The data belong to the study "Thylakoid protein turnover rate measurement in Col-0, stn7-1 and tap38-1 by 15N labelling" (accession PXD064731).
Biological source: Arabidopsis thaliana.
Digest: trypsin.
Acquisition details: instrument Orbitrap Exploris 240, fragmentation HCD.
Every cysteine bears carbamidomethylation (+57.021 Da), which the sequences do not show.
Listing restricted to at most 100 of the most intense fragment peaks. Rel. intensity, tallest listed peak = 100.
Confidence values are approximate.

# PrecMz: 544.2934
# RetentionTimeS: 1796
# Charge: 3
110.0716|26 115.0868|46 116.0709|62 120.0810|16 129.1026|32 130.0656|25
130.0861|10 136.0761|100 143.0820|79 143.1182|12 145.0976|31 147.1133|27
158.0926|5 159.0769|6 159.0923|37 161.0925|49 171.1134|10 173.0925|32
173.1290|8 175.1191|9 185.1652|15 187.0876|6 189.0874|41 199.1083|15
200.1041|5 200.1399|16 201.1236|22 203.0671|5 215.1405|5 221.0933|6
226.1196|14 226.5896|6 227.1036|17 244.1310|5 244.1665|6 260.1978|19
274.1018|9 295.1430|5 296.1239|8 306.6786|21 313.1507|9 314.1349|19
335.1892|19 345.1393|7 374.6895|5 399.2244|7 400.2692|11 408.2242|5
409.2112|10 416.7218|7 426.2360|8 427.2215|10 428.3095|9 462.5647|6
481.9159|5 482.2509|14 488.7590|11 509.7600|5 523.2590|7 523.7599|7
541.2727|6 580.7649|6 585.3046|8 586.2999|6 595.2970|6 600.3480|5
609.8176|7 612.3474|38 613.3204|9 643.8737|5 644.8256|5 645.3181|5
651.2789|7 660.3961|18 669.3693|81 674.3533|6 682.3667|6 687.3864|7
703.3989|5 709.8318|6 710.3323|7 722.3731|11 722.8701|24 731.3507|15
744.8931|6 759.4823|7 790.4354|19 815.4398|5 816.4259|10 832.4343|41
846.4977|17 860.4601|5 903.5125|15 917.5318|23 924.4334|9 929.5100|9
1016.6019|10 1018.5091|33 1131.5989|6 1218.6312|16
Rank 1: AASDAAQLISAKEDIK
Match confidence: secure
Modified residues: none; Theoretical neutral mass: 1629.8574 Da; Mass error: +0.6 ppm; Backbone bonds with an ion: 8 of 15; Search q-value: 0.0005; Measured neutral mass: 1629.858 Da; Specificity: one end was not made by the enzyme; Residues the ladder does not order: S3-D4, A5-Q7, A11-D14
What each peak is: 115.09 a(2), 129.10 y(1)-H2O, 130.09 y(1)-NH3, 143.08 b(2), 147.11 y(1), 260.20 y(2), 345.14 b(4), 643.87 y(12)^2+, 703.40 y(6), 744.89 y(14)^2+, 790.44 y(7), 903.51 y(8), 1016.60 y(9)